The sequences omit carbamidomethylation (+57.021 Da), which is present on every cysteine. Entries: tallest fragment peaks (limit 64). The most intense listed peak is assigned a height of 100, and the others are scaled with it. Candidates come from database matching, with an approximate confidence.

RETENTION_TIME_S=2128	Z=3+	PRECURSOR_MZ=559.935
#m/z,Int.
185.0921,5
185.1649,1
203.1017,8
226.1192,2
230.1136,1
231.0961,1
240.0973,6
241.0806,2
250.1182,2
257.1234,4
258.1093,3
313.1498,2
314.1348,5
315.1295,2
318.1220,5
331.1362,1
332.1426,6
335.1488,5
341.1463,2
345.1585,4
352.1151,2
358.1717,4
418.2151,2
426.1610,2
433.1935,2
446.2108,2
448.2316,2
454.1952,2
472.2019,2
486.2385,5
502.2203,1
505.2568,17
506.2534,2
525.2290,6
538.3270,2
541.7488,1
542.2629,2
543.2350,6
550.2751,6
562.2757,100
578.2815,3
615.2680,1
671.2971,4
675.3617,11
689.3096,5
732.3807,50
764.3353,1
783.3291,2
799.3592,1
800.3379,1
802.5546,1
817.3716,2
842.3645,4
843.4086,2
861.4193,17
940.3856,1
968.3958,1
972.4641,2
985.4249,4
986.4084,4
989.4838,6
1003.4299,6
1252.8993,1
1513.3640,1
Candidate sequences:
  TTETGAQQEGIGGLCR, probability 0.99
Formula: C66H112N22O27S
Calculated monoisotopic mass: 1676.7788 Da
Backbone bonds with an ion: 11 of 15
From protein: Linker for activation of T-cells family member 2 (LAT2, Q9GZY6)
Observed mass: 1676.783 Da
Residues whose order the peaks leave open: G5-Q7, C15-R16
Assignments:
185.0921 b2-18
203.1017 b2
230.1136 internal TGA
231.0961 internal TE
240.0973 internal QE-18
257.1234 internal QQ
258.1093 internal QE
314.1348 b3-18
315.1295 internal QEG
318.1220 y2-17
332.1426 b3
335.1488 y2
358.1717 internal TGAQ
433.1935 b4
448.2316 y3
472.2019 b5-18
486.2385 y9-18^2+
505.2568 y4
543.2350 b6-18
550.2751 y10-18^2+
562.2757 y5
671.2971 b7-18
675.3617 y6
689.3096 b7
732.3807 y7
799.3592 b8-18
800.3379 b8-17
817.3716 b8
843.4086 y8-18
861.4193 y8
972.4641 y9-17
985.4249 b10-18
986.4084 b10-17
989.4838 y9
1003.4299 b10

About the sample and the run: Organism of origin: Homo sapiens. Conditions of this sample: material: exosomes (extracellular vesicles) from AML blasts; clinical group: acute myeloid leukemia; method: LC-MS/MS, Q Exactive. The proteins underwent trypsin digestion. Fragmentation used: HCD.